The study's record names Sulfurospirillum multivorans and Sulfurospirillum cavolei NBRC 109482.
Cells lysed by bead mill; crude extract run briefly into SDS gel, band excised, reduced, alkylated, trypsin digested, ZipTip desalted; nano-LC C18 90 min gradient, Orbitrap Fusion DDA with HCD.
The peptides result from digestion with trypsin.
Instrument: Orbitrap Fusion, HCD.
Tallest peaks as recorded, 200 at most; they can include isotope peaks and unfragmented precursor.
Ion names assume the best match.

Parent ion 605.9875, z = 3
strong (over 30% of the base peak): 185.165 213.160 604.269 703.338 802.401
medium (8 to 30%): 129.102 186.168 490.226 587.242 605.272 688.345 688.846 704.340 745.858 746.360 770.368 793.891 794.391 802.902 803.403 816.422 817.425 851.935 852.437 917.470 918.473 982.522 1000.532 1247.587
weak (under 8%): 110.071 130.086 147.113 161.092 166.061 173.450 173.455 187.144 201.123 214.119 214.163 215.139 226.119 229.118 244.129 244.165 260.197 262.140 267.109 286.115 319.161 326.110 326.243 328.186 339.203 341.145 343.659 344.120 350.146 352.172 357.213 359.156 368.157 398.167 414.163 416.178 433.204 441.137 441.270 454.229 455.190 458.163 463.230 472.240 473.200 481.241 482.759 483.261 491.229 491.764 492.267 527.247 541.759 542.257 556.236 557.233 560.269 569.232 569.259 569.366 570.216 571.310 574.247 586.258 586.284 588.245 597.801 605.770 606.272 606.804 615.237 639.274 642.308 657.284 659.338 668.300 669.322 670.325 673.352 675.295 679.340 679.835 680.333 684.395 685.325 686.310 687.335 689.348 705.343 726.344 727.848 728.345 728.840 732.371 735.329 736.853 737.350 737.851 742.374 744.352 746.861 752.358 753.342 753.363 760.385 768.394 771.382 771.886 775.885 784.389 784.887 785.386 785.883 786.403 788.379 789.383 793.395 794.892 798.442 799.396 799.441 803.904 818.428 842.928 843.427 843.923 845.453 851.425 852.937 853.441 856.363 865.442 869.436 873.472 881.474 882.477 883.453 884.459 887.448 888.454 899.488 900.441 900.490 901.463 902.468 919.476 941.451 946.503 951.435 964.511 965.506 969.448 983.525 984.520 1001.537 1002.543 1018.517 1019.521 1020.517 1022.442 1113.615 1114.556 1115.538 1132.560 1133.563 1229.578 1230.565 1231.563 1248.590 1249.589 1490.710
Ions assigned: y1 +K at 147.113 | y2 +D at 262.140 | y3 +G at 319.161 | y4 +N at 433.204 | y5 +G at 490.226 | y6 +N at 604.269 | y7 +V at 703.338 | y7(2+) at 352.172 | y8 +I at 816.422 | y9 +T at 917.470 | y10 +T at 1018.517 | y11 +N at 1132.560 | y12 +D at 1247.587 | y13(2+) +K at 688.345 | y14 +D at 1490.710 | y14(2+) at 745.858 | y15(2+) +I at 802.401 | y16(2+) +V at 851.935 | b2 +IV at 213.160 | b3 +I at 326.243 | b4 +D at 441.270 | b5 +K at 569.366 | b6 +D at 684.395 | b7 +N at 798.442 | b8 +T at 899.488 | b9 +T at 1000.532 | b10 +I at 1113.615 | y1-H2O at 129.102 | y1-NH3 at 130.086 | y2-H2O at 244.129 | y4-NH3 at 416.178 | y5-NH3 at 473.200 | y6-H2O at 586.258 | y6-NH3 at 587.242 | y7-H2O at 685.325 | y7-NH3 at 686.310 | y7-NH3(2+) at 343.659 | y8-NH3 at 799.396 | y9-NH3 at 900.441 | y11-H2O at 1114.556 | y11-NH3 at 1115.538 | y12-H2O at 1229.578 | y12-NH3 at 1230.565 | y13-H2O(2+) at 679.340 | y13-NH3(2+) at 679.835 | y14-H2O(2+) at 736.853 | y14-NH3(2+) at 737.350 | y15-H2O(2+) at 793.395 | y15-NH3(2+) at 793.891 | y16-H2O(2+) at 842.928 | b8-H2O at 881.474 | b9-H2O at 982.522 | b9-H2O(2+) at 491.764 | a2 at 185.165 | internal-TI-CO at 187.144 | internal-ID-CO at 201.123 | internal-VN at 214.119 | internal-TI at 215.139 | internal-ID at 229.118 | internal-NGN at 286.115 | internal-VID at 328.186 | internal-GNGD at 344.120 | internal-IDK at 357.213 | internal-DKD at 359.156 | internal-IDKD at 472.240 | a2 13C at 186.168 | b2 13C at 214.163 | y5 13C at 491.229 | b9-H2O(2+) 13C at 492.267 | y6-NH3 13C at 588.245 | y6 13C at 605.272 | y6 13C2 at 606.272 | y13-NH3(2+) 13C at 680.333 | y13(2+) 13C at 688.846 | y13(2+) 13C2 at 689.348 | y7 13C at 704.340 | y7 13C2 at 705.343 | y14-NH3(2+) 13C at 737.851 | y14(2+) 13C at 746.360 | y14(2+) 13C2 at 746.861 | y15-NH3(2+) 13C at 794.391 | y15-NH3(2+) 13C2 at 794.892 | b7 13C at 799.441 | y15(2+) 13C at 802.902 | y15(2+) 13C2 at 803.403 | y15(2+) 13C3 at 803.904 | y8 13C at 817.425 | y8 13C2 at 818.428 | y16-H2O(2+) 13C at 843.427 | y16-H2O(2+) 13C2 at 843.923 | y16(2+) 13C at 852.437 | y16(2+) 13C2 at 852.937 | y16(2+) 13C3 at 853.441 | b8-H2O 13C at 882.477 | b8 13C at 900.490 | y9 13C at 918.473 | y9 13C2 at 919.476 | b9-H2O 13C at 983.525 | b9-H2O 13C2 at 984.520 | b9 13C at 1001.537 | b9 13C2 at 1002.543 | y10 13C at 1019.521 | y10 13C2 at 1020.517 | y11 13C at 1133.563 | y12-NH3 13C at 1231.563 | y12 13C at 1248.590 | y12 13C2 at 1249.589
Sequence: IVIDKDNTTIVNGNGDK
Probability: 99%
Competing matches: nothing close
Molecular formula: C76H130N22O29
Mass error: +1.8 ppm
Matched intensity: 81%
Backbone bonds with an ion: 16 of 16
Protein: Chaperonin GroEL (groL, A0AA86AMM9)
Residues: 322-338
Organism: Sulfurospirillum multivorans
Measured neutral mass: 1814.941 Da
Residues whose order the peaks leave open: none